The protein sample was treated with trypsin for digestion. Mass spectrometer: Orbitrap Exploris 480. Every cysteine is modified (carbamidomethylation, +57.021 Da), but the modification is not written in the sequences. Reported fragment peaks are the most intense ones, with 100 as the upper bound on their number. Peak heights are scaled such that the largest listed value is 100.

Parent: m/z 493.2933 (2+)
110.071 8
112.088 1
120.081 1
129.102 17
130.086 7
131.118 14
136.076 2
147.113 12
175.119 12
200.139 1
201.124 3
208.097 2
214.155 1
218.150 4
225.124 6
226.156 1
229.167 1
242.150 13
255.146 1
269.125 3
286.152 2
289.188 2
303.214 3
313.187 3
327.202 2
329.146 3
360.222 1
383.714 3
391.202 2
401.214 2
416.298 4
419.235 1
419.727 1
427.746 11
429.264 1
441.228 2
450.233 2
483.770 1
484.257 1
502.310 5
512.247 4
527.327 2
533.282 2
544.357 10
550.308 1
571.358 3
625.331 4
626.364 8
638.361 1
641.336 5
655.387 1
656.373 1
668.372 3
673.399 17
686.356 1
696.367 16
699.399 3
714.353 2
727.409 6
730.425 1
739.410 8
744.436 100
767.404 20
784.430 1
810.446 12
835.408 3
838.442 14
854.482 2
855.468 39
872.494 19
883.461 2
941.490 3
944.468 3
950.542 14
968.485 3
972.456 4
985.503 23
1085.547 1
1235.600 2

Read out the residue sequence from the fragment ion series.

For precursor m/z 493.2933 and charge 2+: neutral mass 984.572 Da.

Beginning at water plus a proton (19.018), read the y ions from the C-terminus:
y1 175.119: +156.101 = R
y2 303.214: +128.095 = K
y3 416.298: +113.084 = L/I
y4 544.357: +128.059 = Q
y5 673.399: +129.042 = E
y6 744.436: +71.037 = A
y7 872.494: +128.058 = Q
MH+ - last y ion: 113.09 = L/I

The b ions, taken from the N-terminus, build up from a proton (1.007):
b2 242.150: +241.143 = a gap that could be L/I + Q
b3 313.187: +71.037 = A

The sequence assigned to this spectrum is LQAEQIKR, and its computed mass is 984.572 Da. Telling L from I takes more than these masses.

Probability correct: 0.99
Fragment annotation: 744.436 -> y6 | 855.468 -> y7-NH3 | 872.494 -> y7 | 673.399 -> y5 | 242.150 -> b2 | 175.119 -> y1 | 427.746 -> y7-H2O²⁺ | 544.357 -> y4 | 225.124 -> b2-NH3 | 727.409 -> y6-NH3 | 416.298 -> y3 | 329.146 -> int(QAE) | 303.214 -> y2 | 313.187 -> b3 | 854.482 -> y7-H2O | 527.327 -> y4-NH3 | 214.155 -> a2 | 656.373 -> y5-NH3 | 112.088 -> immonium R-NH3 | 655.387 -> y5-H2O
Likely also present: ERPEIAAAK/2 at m/z 492.78, with 147.113 -> y1 | 218.150 -> y2 | 286.152 -> b2 | 289.188 -> y3 | 360.222 -> y4 | 512.247 -> b4 | 625.331 -> b5 | 696.367 -> b6 | 699.399 -> y7 | 767.404 -> b7 | 838.442 -> b8